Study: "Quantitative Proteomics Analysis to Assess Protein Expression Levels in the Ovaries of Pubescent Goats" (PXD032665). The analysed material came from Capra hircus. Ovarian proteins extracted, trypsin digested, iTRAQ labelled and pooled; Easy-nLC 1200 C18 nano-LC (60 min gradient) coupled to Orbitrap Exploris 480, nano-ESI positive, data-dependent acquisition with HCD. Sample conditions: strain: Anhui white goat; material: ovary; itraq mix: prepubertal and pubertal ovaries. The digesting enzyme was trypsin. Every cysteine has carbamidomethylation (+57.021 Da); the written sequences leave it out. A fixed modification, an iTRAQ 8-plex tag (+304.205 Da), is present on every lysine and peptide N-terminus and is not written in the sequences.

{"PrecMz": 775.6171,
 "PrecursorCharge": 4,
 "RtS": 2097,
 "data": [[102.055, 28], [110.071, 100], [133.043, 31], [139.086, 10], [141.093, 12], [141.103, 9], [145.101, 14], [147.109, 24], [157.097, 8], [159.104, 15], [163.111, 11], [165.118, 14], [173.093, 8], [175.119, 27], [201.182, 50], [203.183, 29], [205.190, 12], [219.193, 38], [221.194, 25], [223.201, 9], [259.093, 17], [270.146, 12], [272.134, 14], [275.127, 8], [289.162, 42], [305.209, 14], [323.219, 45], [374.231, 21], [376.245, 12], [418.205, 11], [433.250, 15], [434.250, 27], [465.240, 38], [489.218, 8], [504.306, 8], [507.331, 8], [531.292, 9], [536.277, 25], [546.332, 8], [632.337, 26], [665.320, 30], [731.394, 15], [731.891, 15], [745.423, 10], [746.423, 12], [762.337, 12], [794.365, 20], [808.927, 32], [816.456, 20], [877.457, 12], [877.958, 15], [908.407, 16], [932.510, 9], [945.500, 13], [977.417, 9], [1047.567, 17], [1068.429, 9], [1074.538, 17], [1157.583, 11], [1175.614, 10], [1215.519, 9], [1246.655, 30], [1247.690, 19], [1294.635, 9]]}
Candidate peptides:
- CAEENCFMHHTEKAITLEDR - 0.65
Precursor neutral mass: 3098.439 Da
Ions assigned: 175.119 = y1+, 465.240 = b1+, 536.277 = b2+, 665.320 = b3+, 794.365 = b4+, 908.407 = b5+, 1068.429 = b6+, 1215.519 = b7+, 272.134 = y2-H2O+, 102.055 = Imm-E, 110.071 = Imm-H, 133.043 = Imm-C(cam)